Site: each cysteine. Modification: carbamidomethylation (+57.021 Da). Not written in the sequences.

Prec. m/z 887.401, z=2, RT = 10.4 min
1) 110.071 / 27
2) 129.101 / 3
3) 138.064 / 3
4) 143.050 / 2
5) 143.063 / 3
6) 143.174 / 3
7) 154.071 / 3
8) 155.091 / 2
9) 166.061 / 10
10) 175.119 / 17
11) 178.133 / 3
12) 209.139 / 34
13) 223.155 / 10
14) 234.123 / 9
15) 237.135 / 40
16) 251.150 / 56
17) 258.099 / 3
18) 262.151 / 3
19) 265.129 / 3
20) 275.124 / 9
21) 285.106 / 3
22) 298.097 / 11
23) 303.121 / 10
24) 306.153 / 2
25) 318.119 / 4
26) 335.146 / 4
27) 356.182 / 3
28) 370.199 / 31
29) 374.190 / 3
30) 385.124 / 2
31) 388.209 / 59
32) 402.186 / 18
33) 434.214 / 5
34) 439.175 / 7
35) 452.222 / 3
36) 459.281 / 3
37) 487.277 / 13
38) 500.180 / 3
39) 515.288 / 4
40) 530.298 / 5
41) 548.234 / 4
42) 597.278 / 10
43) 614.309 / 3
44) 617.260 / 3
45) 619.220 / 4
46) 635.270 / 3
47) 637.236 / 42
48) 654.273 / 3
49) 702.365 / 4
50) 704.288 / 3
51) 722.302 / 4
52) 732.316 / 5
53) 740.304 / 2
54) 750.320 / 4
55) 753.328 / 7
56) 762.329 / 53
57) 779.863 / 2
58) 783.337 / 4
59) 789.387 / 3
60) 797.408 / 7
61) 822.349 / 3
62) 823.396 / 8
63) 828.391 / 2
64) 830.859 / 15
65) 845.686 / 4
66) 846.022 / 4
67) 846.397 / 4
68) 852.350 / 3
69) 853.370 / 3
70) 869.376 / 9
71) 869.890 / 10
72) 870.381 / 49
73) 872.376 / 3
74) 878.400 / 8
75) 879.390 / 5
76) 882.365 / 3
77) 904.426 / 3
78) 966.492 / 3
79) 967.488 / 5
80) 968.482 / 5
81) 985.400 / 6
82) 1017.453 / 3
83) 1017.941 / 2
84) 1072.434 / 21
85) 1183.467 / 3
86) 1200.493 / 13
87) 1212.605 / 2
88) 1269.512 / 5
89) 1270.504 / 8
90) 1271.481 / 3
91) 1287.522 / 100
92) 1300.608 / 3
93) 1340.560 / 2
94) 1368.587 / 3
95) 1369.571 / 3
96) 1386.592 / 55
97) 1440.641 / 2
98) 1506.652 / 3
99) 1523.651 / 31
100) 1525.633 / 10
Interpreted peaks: y1 +R at 175.119 | y2 +C at 335.146 | y3 +V at 434.214 | y4 +Y at 597.278 | y6 +GE at 783.337 | y7 +S at 870.381 | y8 +D at 985.400 | y9 +S at 1072.434 | y10 +Q at 1200.493 | y11 +S at 1287.522 | y12 +V at 1386.592 | y13 +H at 1523.651 | y13 2+ at 762.329 | y14 2+ +H at 830.859 | b2 +LH at 251.150 | b3 +H at 388.209 | b4 +V at 487.277 | b6 +SQ at 702.365 | b8 +SD at 904.426 | y2-NH3 at 318.119 | y10-NH3 at 1183.467 | y11-H2O at 1269.512 | y11-NH3 at 1270.504 | y12-H2O at 1368.587 | y12-NH3 at 1369.571 | y13-H2O 2+ at 753.328 | y14-NH3 2+ at 822.349 | b3-H2O at 370.199 | a2 at 223.155 | a4 at 459.281 | precursor-H2O 2+ at 878.400 | internal-HV-CO at 209.139 | internal-HV at 237.135 | internal-HH at 275.124 | internal-HHV at 374.190 | internal-HVSQ at 452.222 | immonium H at 110.071
Best match: LHHVSQSDSGEYVCR
Confidence: 99%
Other candidates: n/a
PTMs: only the fixed ones | Chemical formula: C73H112N24O26S | Explained intensity: 70% | Source protein: Basement membrane-specific heparan sulfate proteoglycan core protein (HSPG2, A0AAA9TDR0) | Residues: 2989-3003

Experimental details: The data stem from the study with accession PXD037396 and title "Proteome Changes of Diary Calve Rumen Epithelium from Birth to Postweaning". The sample was obtained from Bos taurus. The study follows how the rumen epithelium of dairy calves changes in protein make-up from birth to after weaning. Male Holstein calves were sampled at day 0, 30, 60 and 90 of age, five per age. Their rumen epithelium was profiled by label-free shotgun proteomics. Sample conditions: strain: Holstein; material: rumen epithelium. Protease used: trypsin. Instrument: Q Exactive HF; fragmentation: HCD.